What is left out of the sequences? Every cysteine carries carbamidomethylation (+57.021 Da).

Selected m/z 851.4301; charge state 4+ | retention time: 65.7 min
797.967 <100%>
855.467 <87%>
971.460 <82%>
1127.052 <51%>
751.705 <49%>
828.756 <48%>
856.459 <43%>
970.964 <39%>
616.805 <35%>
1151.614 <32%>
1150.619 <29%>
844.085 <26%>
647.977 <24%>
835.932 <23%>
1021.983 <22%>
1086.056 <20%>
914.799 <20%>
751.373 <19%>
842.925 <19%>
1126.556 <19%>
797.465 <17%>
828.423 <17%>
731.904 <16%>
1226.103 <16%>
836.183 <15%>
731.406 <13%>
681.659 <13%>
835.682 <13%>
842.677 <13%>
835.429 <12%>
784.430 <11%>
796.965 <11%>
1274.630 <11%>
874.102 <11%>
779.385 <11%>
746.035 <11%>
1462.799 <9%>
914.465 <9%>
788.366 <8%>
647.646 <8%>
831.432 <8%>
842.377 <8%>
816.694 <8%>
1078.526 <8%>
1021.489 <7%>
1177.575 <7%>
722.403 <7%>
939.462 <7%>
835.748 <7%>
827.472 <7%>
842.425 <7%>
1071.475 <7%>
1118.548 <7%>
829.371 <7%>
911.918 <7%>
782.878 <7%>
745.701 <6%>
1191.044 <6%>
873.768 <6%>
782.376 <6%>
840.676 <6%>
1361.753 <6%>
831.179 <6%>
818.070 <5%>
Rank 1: LRGTQEVAPPTPLTPTSHTAN[Deamidated]TSPRPVSGM[Oxidation]ER, probability 75% / LRGTQEVAPPTPLTPTSHTAN[Deamidated]TSP[Oxidation]RPVSGMER, probability 5%
Measured neutral mass: 3401.691 Da
Interpreted peaks for the first candidate: 616.81 = y11 2+; 647.98 = y18 3+; 681.66 = y19 3+; 722.40 = b14-H2O 2+; 731.41 = b14 2+; 731.90 = b14 2+ M+1; 751.71 = y21 3+; 784.43 = b7; 827.47 = a8; 835.43 = prec-CH4SO 4+; 835.68 = prec-CH4SO 4+ M+1; 835.93 = prec-CH4SO 4+ M+2; 836.18 = prec-CH4SO 4+ M+3; 855.47 = b8; 873.77 = y25 3+; 874.10 = y25 3+ M+1; 939.46 = y18-CH4SO 2+; 971.46 = y18 2+; 1021.98 = y19 2+; 1078.53 = y20 2+; 1086.06 = b21 2+; 1118.55 = y21-NH3 2+; 1127.05 = y21 2+; 1150.62 = b11; 1151.61 = b11 M+1; 1177.58 = y22 2+; 1226.10 = y23 2+; 1274.63 = y24 2+

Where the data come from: The material is from Mus musculus. Cross-linking mass spectrometry of mouse hippocampal synaptosomes cross-linked with DSSO to map synaptic protein complexes. Three biologically independent replicates were analysed, each fractionated by strong cation exchange. Synaptosomes cross-linked with 1 mM DSSO, urea denaturation, DTT/iodoacetamide, Lys-C and trypsin digestion, C18 desalting, SCX fractionation; C18 reversed-phase LC, Orbitrap Fusion CID-MS2-MS3-ETD-MS2. Recorded for this sample: material: hippocampal synaptosomes; treatment: DSSO cross-linking. The proteins underwent trypsin digestion. Instrument: LTQ Orbitrap; fragmentation: CID.